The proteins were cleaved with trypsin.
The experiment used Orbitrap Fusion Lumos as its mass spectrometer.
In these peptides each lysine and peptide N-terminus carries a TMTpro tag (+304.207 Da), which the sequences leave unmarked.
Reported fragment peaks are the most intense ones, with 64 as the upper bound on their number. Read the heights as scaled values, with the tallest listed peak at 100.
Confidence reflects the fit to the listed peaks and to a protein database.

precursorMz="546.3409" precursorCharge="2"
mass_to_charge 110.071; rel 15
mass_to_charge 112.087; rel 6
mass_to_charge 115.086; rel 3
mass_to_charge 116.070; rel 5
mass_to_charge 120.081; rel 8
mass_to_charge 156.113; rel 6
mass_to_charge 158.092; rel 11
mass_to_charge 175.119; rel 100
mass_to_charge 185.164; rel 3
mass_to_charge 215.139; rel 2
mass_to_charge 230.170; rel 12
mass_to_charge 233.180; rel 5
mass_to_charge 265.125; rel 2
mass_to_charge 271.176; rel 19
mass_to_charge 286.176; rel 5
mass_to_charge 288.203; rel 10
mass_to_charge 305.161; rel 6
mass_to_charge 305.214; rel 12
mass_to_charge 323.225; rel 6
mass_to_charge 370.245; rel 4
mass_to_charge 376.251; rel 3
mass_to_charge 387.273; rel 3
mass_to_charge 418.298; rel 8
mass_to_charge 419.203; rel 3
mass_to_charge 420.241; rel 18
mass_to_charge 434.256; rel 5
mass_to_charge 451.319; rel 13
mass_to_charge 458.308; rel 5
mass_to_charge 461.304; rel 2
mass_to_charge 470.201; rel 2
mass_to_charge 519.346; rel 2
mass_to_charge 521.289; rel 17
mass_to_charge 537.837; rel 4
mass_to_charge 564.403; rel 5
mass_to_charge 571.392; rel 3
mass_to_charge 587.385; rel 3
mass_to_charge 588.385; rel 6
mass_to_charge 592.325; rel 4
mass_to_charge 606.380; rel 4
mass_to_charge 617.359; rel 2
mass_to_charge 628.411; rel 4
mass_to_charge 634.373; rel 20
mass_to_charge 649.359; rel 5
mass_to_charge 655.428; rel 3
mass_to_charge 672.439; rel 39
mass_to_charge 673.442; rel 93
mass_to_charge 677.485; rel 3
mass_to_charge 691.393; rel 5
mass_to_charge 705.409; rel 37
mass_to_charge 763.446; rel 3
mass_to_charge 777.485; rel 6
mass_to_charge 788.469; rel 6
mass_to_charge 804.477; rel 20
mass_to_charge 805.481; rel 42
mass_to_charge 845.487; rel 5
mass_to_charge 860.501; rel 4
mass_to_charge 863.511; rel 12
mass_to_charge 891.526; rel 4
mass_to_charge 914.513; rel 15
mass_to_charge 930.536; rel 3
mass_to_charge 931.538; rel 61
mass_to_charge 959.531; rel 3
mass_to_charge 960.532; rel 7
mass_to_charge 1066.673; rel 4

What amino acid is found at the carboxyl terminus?
That is arginine (R).

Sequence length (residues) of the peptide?
Residues: 7.

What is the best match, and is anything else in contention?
{"DTLAVIR": "very high, 99%"}

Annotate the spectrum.
175.119	y1
672.439	y6
705.409	b4
634.373	b3
804.477	b5
271.176	y2-NH3
420.241	b1
521.289	b2
305.214	whole tag
158.092	y1-NH3
288.203	y2
112.087	immonium R-NH3
286.176	internal TLA
458.308	y4
370.245	y3-NH3
606.380	a3
387.273	y3
571.392	y5
215.139	internal TL

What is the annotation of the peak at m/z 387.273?
Ion: y3. m/z: 387.273. Corresponds to the last 3 residues (VIR), charge 1+.